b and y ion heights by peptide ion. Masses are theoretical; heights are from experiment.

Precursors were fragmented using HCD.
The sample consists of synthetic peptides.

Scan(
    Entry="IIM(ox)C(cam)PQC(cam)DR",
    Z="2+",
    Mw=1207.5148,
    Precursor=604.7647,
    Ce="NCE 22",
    masses=[1095.438,1034.410,982.354,835.319,759.353,675.288,631.294,578.235,548.223,534.241,491.681,450.177,418.163,374.211,338.148,290.146,227.175,175.119],
    heights=[2,2,49,50,2,41,1,1,27,11,100,4,2,34,1,3,20,3],
    assignment=["y_8","b_8","y_7","y_6","b_6","y_5","b_5","y_4","y_8^2+","b_4","y_7^2+","y_3","y_6^2+","b_3","y_5^2+","y_2","b_2","y_1"]
)

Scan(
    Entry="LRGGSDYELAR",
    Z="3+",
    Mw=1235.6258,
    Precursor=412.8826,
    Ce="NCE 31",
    masses=[878.400,766.373,749.358,651.346,586.294,488.283,471.267,384.235,375.182,359.240,327.214,293.651,270.192,246.156,236.137,180.124,175.119],
    heights=[7,1,15,7,100,45,11,3,1,56,1,2,3,24,1,1,23],
    assignment=["b_8","y_6","b_7","y_5","b_6","y_4","b_5","b_4","b_7^2+","y_3","b_3","b_6^2+","b_2","y_2","b_5^2+","y_3^2+","y_1"]
)

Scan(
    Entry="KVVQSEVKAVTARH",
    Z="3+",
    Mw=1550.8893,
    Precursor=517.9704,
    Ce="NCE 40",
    masses=[1225.665,1097.606,1010.574,898.536,881.532,782.463,770.441,712.404,671.372,662.870,654.368,613.336,585.348,583.331,549.307,542.330,505.791,484.263,455.298,441.269,391.735,383.215,327.688,327.239,312.178,292.169,242.635,228.171,156.077],
    heights=[2,16,5,2,12,33,10,9,13,25,100,10,5,48,11,3,1,54,3,4,12,14,2,6,5,2,1,15,37],
    assignment=["y_11","y_10","y_9","b_8","y_8","y_7","b_7","y_13^2+","b_6","y_12^2+","y_6","y_11^2+","b_11^2+","y_5","y_10^2+","b_5","y_9^2+","y_4","b_4","y_8^2+","y_7^2+","y_3","y_6^2+","b_3","y_2","y_5^2+","y_4^2+","b_2","y_1"]
)

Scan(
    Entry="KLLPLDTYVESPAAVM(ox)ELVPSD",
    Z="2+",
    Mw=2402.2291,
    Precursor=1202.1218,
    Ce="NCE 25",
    masses=[1597.884,1498.815,1259.688,1231.588,1172.656,1144.555,1092.087,1043.561,994.026,976.466,944.545,937.484,872.963,806.360,799.445,781.482,749.911,680.434,659.325,565.407,530.282,417.198,355.270,318.130,242.186,221.077],
    heights=[2,2,9,2,9,5,1,85,65,1,5,42,10,2,6,2,2,4,3,1,1,11,10,100,1,2],
    assignment=["b_15","b_14","b_11","y_12","b_10","y_11","b_20^2+","b_19^2+","b_18^2+","y_9","b_8","b_17^2+","b_16^2+","y_7","b_15^2+","b_7","b_14^2+","b_6","y_6","b_5","y_5","y_4","b_3","y_3","b_2","y_2"]
)

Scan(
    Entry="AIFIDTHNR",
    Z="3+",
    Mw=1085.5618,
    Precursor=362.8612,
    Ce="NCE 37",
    masses=[902.448,755.379,642.295,527.268,426.221,378.193,321.651,289.162,264.138,213.614,185.128,175.119],
    heights=[1,15,100,93,30,3,7,29,14,23,12,42],
    assignment=["y_7","y_6","y_5","y_4","y_3","y_6^2+","y_5^2+","y_2","y_4^2+","y_3^2+","b_2","y_1"]
)

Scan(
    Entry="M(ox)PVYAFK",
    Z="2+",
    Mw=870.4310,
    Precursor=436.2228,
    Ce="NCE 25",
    masses=[724.403,627.350,578.264,528.282,365.218,362.705,344.164,294.181,245.095,147.113],
    heights=[100,61,15,77,57,34,21,59,25,97],
    assignment=["y_6","y_5","b_5","y_4","y_3","y_6^2+","b_3","y_2","b_2","y_1"]
)